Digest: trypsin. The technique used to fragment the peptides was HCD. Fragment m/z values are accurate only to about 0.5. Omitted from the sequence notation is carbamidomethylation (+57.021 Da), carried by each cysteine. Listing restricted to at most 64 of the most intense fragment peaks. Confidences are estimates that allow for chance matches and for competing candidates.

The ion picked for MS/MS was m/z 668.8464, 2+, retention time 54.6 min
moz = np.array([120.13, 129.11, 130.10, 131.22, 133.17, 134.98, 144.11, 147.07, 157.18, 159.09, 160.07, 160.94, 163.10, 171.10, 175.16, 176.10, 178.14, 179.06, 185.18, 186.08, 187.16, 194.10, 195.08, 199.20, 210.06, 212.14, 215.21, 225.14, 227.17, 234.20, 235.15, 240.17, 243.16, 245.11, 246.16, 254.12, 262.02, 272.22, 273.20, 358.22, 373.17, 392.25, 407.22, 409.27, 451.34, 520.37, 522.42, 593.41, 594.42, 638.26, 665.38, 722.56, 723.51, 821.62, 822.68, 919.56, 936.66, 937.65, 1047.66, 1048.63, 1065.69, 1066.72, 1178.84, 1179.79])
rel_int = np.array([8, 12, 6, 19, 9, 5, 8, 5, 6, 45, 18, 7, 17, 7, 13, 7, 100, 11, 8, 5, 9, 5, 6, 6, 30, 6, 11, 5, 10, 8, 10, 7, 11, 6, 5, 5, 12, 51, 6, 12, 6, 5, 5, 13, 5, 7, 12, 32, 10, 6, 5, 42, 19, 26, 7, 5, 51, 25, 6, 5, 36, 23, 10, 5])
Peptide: SALEDVEALHPR
How sure: near certain
PTMs: none
Theoretical neutral mass: 1335.6783 Da
Matched intensity: 51%
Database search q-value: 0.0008
Measured neutral mass: 1335.678 Da
Specificity: one end was not made by the enzyme
Ions assigned: 272.22: y2 or b3, 936.66: y8, 159.09: b2, 722.56: y6, 1065.69: y9, 593.41: y5, 821.62: y7, 937.65: y8 iso1, 1066.72: y9 iso1, 723.51: y6 iso1, 131.22: a2, 409.27: y3, 175.16: y1, 522.42: y4, 594.42: y5 iso1, 1178.84: y10, 822.68: y7 iso1, 373.17: a4, 157.18: y1-H2O, 1179.79: y10 iso1, 392.25: y3-NH3, 919.56: y8-NH3